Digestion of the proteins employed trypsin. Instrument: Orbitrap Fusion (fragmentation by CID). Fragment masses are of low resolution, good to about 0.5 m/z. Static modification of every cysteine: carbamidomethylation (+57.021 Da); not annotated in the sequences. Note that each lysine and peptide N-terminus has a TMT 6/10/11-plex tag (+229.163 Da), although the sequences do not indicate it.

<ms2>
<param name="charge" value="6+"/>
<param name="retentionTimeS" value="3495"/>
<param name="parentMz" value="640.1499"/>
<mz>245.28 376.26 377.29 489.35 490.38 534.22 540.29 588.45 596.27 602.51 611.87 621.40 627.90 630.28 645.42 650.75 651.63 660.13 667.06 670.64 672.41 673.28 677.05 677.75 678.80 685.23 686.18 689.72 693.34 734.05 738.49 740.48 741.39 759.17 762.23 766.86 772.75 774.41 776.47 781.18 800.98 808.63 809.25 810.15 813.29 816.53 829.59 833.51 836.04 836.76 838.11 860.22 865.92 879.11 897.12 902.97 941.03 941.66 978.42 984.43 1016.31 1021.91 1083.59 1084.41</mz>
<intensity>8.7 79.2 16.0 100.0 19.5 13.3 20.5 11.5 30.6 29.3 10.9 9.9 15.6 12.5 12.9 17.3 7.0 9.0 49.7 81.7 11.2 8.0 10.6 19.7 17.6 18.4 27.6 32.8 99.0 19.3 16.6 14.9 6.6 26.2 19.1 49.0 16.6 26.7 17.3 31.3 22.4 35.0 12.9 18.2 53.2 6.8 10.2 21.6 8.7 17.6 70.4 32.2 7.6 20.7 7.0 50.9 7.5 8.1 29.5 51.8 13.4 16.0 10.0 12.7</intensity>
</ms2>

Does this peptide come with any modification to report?
Modifications to report: none.

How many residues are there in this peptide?
A total of 29 residues.

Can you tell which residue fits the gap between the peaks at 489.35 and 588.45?
They sit 99.10 apart, and that matches valine (V) (residue mass 99.07).

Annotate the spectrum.
245.28 (y2++), 376.26 (y1), 377.29 (y1 isotope), 489.35 (y2), 490.38 (y2 isotope), 588.45 (y3), 611.87 (b8++), 740.48 (y18+++), 759.17 (b10++), 766.86 (y13++), 774.41 (y5), 941.03 (b22+++), 1084.41 (b15++)

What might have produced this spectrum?
RQHEEPESFFTWFTDHSDAGADELGEVIK [0.98]